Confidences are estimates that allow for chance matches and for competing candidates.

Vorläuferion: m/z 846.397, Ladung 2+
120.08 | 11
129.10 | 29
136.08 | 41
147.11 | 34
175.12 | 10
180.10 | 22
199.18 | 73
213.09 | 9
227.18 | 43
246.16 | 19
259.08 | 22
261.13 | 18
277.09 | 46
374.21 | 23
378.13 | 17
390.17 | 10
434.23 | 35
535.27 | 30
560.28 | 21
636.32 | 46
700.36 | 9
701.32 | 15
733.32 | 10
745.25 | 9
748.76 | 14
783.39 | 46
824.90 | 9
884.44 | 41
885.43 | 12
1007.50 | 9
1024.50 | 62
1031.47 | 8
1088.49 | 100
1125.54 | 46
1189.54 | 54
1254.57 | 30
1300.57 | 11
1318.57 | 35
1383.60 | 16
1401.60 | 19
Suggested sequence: ILM[Oxidation]ETGM[Oxidation]TFTTSAEK
Match probability: 0.99
Formula: C71H118N16O27S2; Theoretical neutral mass: 1690.7794 Da; Protein match: Actin A (Tb09.211.0620, Q38E94); Organism: Trypanosoma brucei; Measured neutral mass: 1690.779 Da
Ions assigned:
120.08 | 11 [immonium F]
129.10 | 29 [y1-H2O]
136.08 | 41 [unassigned]
147.11 | 34 [y1]
175.12 | 10 [unassigned]
180.10 | 22 [unassigned]
199.18 | 73 [a2]
213.09 | 9 [unassigned]
227.18 | 43 [b2]
246.16 | 19 [unassigned]
259.08 | 22 [internal M[Oxidation]E-H2O]
261.13 | 18 [internal LM[Oxidation]]
277.09 | 46 [internal M[Oxidation]E]
374.21 | 23 [b3]
378.13 | 17 [internal M[Oxidation]ET]
390.17 | 10 [internal LM[Oxidation]E]
434.23 | 35 [y4]
535.27 | 30 [y5]
560.28 | 21 [unassigned]
636.32 | 46 [y6]
700.36 | 9 [unassigned]
701.32 | 15 [unassigned]
733.32 | 10 [y13^2]
745.25 | 9 [unassigned]
748.76 | 14 [unassigned]
783.39 | 46 [y7]
824.90 | 9 [unassigned]
884.44 | 41 [y8]
885.43 | 12 [unassigned]
1007.50 | 9 [unassigned]
1024.50 | 62 [y10-CH4SO]
1031.47 | 8 [y9]
1088.49 | 100 [y10]
1125.54 | 46 [y11-CH4SO]
1189.54 | 54 [y11]
1254.57 | 30 [unassigned]
1300.57 | 11 [y12-H2O]
1318.57 | 35 [y12]
1383.60 | 16 [unassigned]
1401.60 | 19 [unassigned]

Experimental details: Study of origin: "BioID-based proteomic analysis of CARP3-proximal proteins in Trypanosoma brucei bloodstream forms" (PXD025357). Organism of origin: Trypanosoma brucei. Experimental condition: material: cells; time: bloodstream form. Proteins were cut into peptides with trypsin. Mass spectrometer: Q Exactive. Processing: isotope clusters collapsed and converted to charge 1; other peaks left as measured.